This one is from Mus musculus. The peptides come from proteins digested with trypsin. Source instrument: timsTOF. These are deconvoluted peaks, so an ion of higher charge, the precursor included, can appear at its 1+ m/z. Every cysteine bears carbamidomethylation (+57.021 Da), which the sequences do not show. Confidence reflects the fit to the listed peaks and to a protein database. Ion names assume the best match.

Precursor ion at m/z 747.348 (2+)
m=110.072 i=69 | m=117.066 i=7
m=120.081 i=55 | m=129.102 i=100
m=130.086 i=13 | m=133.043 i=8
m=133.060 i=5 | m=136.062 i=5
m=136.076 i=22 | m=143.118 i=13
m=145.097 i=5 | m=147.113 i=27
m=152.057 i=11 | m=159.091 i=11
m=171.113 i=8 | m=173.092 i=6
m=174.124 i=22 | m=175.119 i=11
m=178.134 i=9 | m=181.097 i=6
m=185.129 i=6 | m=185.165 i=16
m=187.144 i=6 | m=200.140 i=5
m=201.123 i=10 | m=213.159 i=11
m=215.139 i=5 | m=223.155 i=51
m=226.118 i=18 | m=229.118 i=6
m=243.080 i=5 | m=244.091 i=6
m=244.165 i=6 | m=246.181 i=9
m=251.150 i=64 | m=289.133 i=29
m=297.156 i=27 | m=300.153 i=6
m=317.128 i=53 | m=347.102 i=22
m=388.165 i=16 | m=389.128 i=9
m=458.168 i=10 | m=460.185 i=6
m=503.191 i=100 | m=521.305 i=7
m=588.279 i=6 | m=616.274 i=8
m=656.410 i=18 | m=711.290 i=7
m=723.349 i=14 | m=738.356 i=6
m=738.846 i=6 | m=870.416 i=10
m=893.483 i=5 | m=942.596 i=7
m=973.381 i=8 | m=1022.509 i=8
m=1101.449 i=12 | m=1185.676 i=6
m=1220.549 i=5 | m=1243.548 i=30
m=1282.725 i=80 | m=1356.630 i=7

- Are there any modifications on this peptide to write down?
  Nope.

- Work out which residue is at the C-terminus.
  Lysine, i.e. K.

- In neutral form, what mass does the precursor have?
  1492.681 Da, where the mass equals 2 times (m/z − 1.00728).

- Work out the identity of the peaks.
  147.113 [y1 +K] | 246.181 [y2 +V] | 521.305 [y4 +QF] | 1243.548 [y10] | 1356.630 [y11 +L] | 251.150 [b2 +HL] | 711.290 [b6] | 973.381 [b8 +FD] | 1101.449 [b9 +Q] | 129.102 [y1-H2O] | 130.086 [y1-NH3] | 223.155 [a2] | 110.072 [H immonium] | 120.081 [F immonium]

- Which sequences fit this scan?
  HLTDEDFDQFVK, probability 0.99

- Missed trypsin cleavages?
  The peptide contains none.

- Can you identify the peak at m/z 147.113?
  m/z 147.113 is due to y1, that is, the last residue (K), charge 1+.

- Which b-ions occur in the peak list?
  b2, b6, b8 and b9.

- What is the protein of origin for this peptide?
  Protein disulfide-isomerase A5 (Pdia5, Q921X9), residues 278 to 289.